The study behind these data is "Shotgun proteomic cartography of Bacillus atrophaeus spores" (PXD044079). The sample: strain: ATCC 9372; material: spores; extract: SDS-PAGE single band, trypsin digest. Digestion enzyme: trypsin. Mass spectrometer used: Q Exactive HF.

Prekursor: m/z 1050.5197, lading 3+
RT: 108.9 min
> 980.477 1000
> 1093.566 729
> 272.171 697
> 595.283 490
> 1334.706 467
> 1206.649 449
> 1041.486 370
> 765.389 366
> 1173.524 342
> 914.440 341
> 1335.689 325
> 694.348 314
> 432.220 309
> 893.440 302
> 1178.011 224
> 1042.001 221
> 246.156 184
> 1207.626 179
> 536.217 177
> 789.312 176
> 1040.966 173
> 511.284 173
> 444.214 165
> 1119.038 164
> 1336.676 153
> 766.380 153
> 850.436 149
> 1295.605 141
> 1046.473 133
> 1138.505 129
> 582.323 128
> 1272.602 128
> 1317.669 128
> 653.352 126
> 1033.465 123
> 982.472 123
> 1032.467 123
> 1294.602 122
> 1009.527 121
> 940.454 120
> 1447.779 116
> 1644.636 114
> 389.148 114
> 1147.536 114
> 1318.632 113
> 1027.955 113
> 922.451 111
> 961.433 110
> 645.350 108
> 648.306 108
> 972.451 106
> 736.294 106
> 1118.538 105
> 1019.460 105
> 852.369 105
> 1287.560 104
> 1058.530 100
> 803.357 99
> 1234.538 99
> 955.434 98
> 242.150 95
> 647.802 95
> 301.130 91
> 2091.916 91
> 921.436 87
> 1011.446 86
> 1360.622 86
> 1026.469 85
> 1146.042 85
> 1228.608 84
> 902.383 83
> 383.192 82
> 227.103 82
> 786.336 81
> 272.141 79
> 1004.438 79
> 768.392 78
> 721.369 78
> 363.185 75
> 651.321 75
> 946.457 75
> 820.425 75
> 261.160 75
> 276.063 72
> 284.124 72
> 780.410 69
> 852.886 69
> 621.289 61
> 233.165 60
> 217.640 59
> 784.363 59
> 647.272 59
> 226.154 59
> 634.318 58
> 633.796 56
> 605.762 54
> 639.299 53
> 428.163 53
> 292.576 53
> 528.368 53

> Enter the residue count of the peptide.
30 residues long.

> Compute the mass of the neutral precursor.
3148.537 Da, which is the difference m/z − 1.00728 multiplied by 3.

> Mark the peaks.
y2 246.156; y4 432.220; y5 595.283; y6 694.348; y7 765.389; y7(2+) 383.192; y8 893.440; y9 980.477; y10 1093.566; y11 1206.649; y12 1334.706; y13 1447.779; y21(2+) 1118.538; b2 226.154; b5 511.284; b6 582.323; b7 653.352; b9 914.440; b13 1272.602; b19(2+) 972.451; b24(2+) 1228.608; y12-NH3 1317.669; b9-CH4SO 850.436; internal AVA 242.150; internal PDA 284.124; y21(2+) 13C 1119.038

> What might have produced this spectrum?
KPDAVAANM(+15.99)PGGFSNNDIQLLSQAVYGEAR [near certain, 99%]

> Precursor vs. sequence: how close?
m/z calculated: 1050.5155. Resulting error: +4.0 ppm.

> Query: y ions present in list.
y2, y4, y5, y6, y7, y8, y9, y10, y11, y12, y13 and y21.

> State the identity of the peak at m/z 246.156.
You are looking at y2 at m/z 246.156, which corresponds to the last 2 residues (AR), charge 1+.